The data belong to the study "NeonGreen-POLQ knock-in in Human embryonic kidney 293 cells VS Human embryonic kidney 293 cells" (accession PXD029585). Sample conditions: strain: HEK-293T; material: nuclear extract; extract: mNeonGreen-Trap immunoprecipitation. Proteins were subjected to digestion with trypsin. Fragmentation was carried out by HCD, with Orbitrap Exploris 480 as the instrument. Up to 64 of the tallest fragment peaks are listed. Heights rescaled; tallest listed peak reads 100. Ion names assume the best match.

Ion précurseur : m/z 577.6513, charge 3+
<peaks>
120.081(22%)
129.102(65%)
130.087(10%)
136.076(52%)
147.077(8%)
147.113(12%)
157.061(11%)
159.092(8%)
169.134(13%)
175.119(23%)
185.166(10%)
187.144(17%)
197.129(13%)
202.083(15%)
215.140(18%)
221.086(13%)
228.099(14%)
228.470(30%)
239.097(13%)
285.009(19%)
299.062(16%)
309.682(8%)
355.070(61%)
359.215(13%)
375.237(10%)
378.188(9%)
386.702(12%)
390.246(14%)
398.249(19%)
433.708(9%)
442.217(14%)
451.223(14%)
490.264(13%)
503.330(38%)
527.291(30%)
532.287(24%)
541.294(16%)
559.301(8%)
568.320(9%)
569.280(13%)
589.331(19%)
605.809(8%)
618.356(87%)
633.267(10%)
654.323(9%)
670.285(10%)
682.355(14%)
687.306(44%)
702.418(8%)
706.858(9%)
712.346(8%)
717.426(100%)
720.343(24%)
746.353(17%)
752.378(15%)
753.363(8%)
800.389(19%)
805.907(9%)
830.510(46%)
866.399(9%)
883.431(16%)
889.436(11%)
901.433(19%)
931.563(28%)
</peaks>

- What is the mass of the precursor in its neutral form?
  1729.932 Da, from (m/z − 1.00728) × 3.

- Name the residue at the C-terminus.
  Lysine, i.e. K.

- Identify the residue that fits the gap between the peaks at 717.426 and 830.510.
  They sit 113.084 apart, and that matches leucine or isoleucine (L/I) (residue mass 113.084).

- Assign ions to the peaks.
  m/z 129.102: y1-H2O
m/z 130.087: y1-NH3
m/z 147.113: y1
m/z 187.144: internal IT-CO
m/z 197.129: internal IT-H2O
m/z 202.083: b2
m/z 215.140: internal IT
m/z 309.682: y5 2+
m/z 359.215: y6 2+
m/z 390.246: y3
m/z 442.217: b8-H2O 2+
m/z 451.223: b8 2+
m/z 503.330: y4
m/z 605.809: b11-H2O 2+
m/z 618.356: y5
m/z 670.285: b6-NH3
m/z 687.306: b6
m/z 717.426: y6
m/z 800.389: b7
m/z 830.510: y7
m/z 883.431: b8-H2O
m/z 901.433: b8
m/z 931.563: y8

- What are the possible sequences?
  {"SNNKENITIVDISRK": "99%"}

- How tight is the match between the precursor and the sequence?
  The theoretical value, m/z 577.6514, yields a relative error of -0.1 ppm.

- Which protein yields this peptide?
  Transmembrane protein 126A (TMEM126A, Q9H061), residues 6 to 20.

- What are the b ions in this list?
  b2, b6, b7 and b8.

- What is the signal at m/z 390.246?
  What appears at m/z 390.246 is y3, namely the last 3 residues (SRK), charge 1+.